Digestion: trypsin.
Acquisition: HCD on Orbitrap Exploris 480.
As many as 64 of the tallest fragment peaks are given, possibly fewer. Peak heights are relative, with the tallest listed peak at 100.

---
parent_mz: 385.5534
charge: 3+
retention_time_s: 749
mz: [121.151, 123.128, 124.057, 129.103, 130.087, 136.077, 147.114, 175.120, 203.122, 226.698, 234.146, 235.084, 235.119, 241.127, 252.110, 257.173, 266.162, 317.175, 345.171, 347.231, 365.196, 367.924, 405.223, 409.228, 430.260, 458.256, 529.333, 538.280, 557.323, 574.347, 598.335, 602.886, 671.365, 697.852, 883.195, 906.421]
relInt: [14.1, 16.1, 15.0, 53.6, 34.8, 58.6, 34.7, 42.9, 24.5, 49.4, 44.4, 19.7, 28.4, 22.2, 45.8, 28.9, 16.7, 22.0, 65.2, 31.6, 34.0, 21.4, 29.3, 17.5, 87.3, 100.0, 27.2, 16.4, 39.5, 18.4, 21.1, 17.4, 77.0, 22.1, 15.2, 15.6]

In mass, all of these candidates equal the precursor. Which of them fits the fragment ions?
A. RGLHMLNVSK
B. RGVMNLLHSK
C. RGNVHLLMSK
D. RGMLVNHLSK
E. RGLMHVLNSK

Chosen: D (RGMLVNHLSK). Totals of matched b and y ions: 2 for A, 3 for B, 2 for C, 8 for D and 3 for E.

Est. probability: 99%
Interpreted peaks:
147.114 y1
234.146 y2
347.231 y3
598.335 y5
345.171 b3
458.256 b4
557.323 b5
671.365 b6
129.103 y1-H2O
130.087 y1-NH3
317.175 a3
430.260 a4
529.333 a5
365.196 int(NHL)